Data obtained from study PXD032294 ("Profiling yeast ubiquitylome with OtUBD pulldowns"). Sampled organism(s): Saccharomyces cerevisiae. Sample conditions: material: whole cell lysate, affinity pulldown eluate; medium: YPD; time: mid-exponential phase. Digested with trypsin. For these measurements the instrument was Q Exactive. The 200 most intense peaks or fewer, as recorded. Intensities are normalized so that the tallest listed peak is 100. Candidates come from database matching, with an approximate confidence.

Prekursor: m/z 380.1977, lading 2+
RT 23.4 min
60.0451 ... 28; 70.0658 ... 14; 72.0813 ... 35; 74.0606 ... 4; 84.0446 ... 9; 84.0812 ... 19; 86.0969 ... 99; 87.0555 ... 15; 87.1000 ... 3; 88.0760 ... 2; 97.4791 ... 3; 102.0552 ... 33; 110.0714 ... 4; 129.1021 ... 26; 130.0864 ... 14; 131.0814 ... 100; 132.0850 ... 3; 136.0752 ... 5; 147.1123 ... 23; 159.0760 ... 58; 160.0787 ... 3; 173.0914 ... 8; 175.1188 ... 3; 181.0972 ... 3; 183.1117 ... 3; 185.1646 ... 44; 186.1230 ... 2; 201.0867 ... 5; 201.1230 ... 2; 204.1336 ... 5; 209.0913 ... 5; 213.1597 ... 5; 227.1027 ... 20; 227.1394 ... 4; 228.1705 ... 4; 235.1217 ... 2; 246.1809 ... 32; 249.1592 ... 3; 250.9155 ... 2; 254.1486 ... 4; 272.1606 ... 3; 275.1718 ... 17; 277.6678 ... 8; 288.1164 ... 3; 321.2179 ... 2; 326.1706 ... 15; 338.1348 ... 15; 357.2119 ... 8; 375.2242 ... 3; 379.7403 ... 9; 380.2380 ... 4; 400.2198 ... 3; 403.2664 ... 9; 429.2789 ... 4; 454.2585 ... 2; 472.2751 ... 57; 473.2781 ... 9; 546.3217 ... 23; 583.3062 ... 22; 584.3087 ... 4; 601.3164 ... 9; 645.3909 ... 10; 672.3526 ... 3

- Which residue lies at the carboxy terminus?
  The residue is lysine (K).

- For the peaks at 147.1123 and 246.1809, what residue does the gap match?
  Observed 99.0686, residue mass 99.0684, matched to valine (V).

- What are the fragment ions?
  147.1123 = y1 +K; 246.1809 = y2 +V; 375.2242 = y3 +E; 472.2751 = y4 +P; 601.3164 = y5 +E; 672.3526 = y6 +A; 159.0760 = b2 +SA; 288.1164 = b3 +E; 129.1021 = y1-H2O; 130.0864 = y1-NH3; 228.1705 = y2-H2O; 357.2119 = y3-H2O; 454.2585 = y4-H2O; 583.3062 = y5-H2O; 60.0451 = a1; 131.0814 = a2; 173.0914 = int AE-CO; 201.0867 = int AE; 209.0913 = int EP-H2O; 227.1027 = int EP; 326.1706 = int PEV; 70.0658 = immonium P; 72.0813 = immonium V; 84.0446 = immonium E-H2O; 84.0812 = immonium K-NH3; 102.0552 = immonium E; 132.0850 = a2 13C; 160.0787 = b2 13C; 473.2781 = y4 13C; 584.3087 = y5-H2O 13C

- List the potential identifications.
  SAEPEVK
Reliability: high
Alternatives: none close

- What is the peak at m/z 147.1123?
  m/z: 147.1123 | Ion: y1 | Description: the last residue (K), charge 1+